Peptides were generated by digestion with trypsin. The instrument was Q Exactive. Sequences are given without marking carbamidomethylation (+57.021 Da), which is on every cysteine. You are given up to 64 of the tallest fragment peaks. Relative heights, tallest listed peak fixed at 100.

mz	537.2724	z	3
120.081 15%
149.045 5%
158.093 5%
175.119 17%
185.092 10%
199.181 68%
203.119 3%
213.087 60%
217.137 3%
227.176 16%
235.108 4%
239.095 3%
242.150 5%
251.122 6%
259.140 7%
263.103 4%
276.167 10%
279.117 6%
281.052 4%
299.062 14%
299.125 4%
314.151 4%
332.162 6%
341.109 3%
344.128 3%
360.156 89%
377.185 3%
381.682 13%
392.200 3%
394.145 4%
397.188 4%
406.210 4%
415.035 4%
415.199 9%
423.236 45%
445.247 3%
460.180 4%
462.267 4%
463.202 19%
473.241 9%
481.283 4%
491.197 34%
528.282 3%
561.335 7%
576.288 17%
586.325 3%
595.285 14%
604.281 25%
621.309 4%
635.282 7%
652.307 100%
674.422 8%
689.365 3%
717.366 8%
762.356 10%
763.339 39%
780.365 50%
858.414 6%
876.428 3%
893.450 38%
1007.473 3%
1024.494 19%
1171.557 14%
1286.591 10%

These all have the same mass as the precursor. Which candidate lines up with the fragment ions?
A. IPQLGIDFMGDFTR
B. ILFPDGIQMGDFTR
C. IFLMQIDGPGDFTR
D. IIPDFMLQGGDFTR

Answer: D
Totals of matched b and y ions: 4 for A, 7 for B, 4 for C and 13 for D.

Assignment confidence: 99%
Matched peaks: y1 = 175.119, y2 = 276.167, y3 = 423.236, y5 = 595.285, y6 = 652.307, y7 = 780.365, y8 = 893.450, y9 = 1024.494, y10 = 1171.557, y11 = 1286.591, b2 = 227.176, b5 = 586.325, b6 = 717.366, y1-NH3 = 158.093, y2-NH3 = 259.140, y3-NH3 = 406.210, y3-H2O^2 = 203.119, y6-NH3 = 635.282, y7-H2O = 762.356, y7-NH3 = 763.339, y7-H2O^2 = 381.682, y8-NH3 = 876.428, y9-NH3 = 1007.473, a2 = 199.181, internal PD-CO = 185.092, internal PD = 213.087, internal DF-CO = 235.108, internal LQ = 242.150, internal FM-CO = 251.122, internal DF = 263.103, internal FM = 279.117, internal PDF = 360.156, internal FML = 392.200, internal DFM = 394.145, internal IPDF = 473.241, internal PDFM = 491.197, internal PDFML = 604.281, imm. F = 120.081